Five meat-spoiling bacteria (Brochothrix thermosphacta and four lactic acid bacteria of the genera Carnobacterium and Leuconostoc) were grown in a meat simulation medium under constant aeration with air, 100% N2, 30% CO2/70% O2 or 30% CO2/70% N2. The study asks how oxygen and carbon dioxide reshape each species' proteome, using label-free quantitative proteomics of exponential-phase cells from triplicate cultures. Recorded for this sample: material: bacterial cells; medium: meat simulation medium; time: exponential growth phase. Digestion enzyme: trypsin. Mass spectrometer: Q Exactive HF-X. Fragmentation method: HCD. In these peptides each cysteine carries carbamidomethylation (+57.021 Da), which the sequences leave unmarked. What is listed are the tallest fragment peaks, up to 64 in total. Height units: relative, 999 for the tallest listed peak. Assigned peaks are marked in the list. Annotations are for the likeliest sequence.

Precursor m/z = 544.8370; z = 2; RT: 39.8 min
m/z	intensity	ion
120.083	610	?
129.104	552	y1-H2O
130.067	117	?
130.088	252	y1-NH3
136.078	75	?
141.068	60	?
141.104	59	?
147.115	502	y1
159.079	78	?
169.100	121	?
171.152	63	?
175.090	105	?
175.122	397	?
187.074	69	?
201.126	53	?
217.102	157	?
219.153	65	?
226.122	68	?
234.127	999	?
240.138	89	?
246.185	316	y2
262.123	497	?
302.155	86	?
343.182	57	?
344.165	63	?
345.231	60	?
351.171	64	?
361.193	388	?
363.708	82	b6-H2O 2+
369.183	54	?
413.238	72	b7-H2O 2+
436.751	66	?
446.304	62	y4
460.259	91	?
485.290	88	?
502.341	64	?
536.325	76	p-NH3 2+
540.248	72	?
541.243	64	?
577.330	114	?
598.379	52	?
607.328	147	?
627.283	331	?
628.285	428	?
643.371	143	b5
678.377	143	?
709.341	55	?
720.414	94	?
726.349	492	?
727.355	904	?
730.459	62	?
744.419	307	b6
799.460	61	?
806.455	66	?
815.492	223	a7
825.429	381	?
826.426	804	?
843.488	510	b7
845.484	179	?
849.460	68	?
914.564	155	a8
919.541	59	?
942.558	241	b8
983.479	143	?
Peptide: RILMETVVK
ID confidence: 98%
Other contenders: none found
Formula: C48H89N13O13S
Error: +15.7 ppm
Explained intensity: 27%
Backbone bonds with an ion: 4 of 8
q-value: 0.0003
Neutral mass: 1087.659 Da